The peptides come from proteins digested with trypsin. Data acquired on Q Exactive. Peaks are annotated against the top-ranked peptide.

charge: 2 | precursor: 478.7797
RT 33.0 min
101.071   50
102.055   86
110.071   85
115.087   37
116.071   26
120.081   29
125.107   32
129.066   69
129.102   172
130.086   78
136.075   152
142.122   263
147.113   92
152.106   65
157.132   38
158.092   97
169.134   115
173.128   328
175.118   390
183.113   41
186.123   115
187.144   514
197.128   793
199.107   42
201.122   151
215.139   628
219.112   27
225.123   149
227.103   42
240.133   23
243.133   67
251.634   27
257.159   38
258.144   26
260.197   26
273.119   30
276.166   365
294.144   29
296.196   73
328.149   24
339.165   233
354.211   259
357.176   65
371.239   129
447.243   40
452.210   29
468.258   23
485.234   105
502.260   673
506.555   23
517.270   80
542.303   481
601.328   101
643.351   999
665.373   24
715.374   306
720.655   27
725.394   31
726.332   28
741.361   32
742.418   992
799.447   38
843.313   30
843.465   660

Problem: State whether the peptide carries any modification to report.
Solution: None.

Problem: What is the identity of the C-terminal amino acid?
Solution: R (arginine).

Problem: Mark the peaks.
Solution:
- y1, 175.118
- y3, 371.239
- y5, 542.303
- y6, 643.351
- y7, 742.418
- y8, 843.465
- b2, 215.139
- y1-NH3, 158.092
- y2-NH3, 257.159
- y3-NH3, 354.211
- y4-NH3, 468.258
- y7-NH3, 725.394
- b2-H2O, 197.128
- b3-H2O, 296.196
- a2, 187.144
- TV-CO internal, 173.128
- TV-H2O internal, 183.113
- TV internal, 201.122
- VTG-H2O internal, 240.133
- VTG internal, 258.144
- TGN internal, 273.119

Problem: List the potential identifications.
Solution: ITVTGNPVR
Confidence in the match: 0.99
Other candidates: n/a
Likely also present: EINVPETR, 2+, precursor 479.25. Ions: b2 243.133, y2 276.166, b3 357.176, y4 502.260, y5 601.328, y6 715.374